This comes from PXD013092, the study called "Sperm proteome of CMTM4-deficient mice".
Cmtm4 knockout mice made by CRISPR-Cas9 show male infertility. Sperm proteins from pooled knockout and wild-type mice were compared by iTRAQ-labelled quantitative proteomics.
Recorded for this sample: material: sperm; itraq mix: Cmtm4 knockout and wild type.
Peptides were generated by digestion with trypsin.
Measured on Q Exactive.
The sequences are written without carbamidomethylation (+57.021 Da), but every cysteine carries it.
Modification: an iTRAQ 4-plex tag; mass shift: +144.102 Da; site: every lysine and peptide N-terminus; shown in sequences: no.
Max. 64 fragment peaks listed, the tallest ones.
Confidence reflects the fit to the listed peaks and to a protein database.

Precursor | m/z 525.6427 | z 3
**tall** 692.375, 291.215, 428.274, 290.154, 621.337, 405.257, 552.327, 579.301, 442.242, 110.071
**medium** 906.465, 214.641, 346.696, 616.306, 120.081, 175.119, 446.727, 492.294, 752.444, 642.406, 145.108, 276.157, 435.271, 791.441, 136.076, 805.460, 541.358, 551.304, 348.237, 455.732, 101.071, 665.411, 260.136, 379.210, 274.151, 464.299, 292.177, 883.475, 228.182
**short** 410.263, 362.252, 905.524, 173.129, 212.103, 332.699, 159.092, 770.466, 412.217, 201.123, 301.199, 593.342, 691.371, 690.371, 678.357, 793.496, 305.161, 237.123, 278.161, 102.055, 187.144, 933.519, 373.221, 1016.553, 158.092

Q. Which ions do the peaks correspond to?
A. 291.22 [y1], 428.27 [y2], 214.64 [y2++], 541.36 [y3], 642.41 [y4], 770.47 [y5], 292.18 [b1], 379.21 [b2], 492.29 [b3], 621.34 [b4], 692.38 [b5], 805.46 [b6], 933.52 [b7], 410.26 [y2-H2O], 1016.55 [b8-H2O], 464.30 [a3], 593.34 [a4], 905.52 [a7], 173.13 [internal-SL-CO], 201.12 [internal-SL], 101.07 [imm. Q], 102.06 [imm. E], 110.07 [imm. H], 120.08 [imm. F], 145.11 [tag ion]

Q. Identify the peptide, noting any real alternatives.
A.
* FSLEALQTIHK (very strong)

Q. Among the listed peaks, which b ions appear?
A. b1, b2, b3, b4, b5, b6 and b7.

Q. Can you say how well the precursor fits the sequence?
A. Computed m/z 525.6430, giving -0.6 ppm error.

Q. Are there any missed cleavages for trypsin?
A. No site was missed.